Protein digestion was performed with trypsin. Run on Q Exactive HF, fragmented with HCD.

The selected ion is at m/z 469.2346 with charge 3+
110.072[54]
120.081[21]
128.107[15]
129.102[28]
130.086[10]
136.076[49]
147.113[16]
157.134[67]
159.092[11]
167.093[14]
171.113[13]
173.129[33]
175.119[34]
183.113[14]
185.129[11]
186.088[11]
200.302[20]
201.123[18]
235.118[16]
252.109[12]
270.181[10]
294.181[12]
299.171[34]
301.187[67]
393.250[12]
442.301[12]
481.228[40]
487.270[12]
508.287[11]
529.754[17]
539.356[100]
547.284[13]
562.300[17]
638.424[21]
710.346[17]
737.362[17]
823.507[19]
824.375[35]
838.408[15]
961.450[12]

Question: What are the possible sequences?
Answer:
1. AIYPHNYGSLDR - 99%

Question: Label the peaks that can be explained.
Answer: 175.119 -> y1; 547.284 -> y5; 710.346 -> y6; 961.450 -> y8; 481.228 -> y8²⁺; 529.754 -> y9²⁺; 185.129 -> b2; 157.134 -> a2; 110.072 -> imm. H; 136.076 -> imm. Y
Looks chimeric with: LGQVPPVVK [z=2] - 147.113 -> y1; 171.113 -> b2; 299.171 -> b3; 442.301 -> y4; 539.356 -> y5; 638.424 -> y6; 823.507 -> y8